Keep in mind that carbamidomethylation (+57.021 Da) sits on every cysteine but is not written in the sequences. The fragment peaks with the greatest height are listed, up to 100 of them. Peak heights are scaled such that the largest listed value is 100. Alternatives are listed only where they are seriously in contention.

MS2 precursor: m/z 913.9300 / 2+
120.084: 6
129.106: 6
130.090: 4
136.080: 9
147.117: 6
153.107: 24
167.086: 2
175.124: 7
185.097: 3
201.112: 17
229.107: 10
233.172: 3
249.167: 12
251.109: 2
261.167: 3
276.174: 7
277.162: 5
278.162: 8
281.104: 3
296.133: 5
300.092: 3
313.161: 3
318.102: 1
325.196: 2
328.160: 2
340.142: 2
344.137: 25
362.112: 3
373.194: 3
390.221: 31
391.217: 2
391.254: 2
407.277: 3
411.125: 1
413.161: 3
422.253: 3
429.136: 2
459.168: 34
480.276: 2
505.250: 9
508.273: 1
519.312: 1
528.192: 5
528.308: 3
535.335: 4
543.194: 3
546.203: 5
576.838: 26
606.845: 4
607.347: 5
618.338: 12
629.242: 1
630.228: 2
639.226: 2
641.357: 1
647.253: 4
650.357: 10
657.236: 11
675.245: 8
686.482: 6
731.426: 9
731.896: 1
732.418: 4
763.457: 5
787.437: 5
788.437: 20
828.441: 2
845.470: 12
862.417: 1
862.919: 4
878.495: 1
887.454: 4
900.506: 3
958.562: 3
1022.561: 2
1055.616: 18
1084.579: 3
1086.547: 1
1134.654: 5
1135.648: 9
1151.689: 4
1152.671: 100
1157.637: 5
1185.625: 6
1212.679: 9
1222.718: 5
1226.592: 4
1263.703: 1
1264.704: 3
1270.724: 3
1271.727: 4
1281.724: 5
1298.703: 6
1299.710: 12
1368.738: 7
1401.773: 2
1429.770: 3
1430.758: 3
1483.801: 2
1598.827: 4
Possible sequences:
- PMDDSEPPLNLLDNTR (tentative)
Fragment annotation:
y12 1368.738

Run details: The sample derives from Homo sapiens. Fragmentation technique: HCD.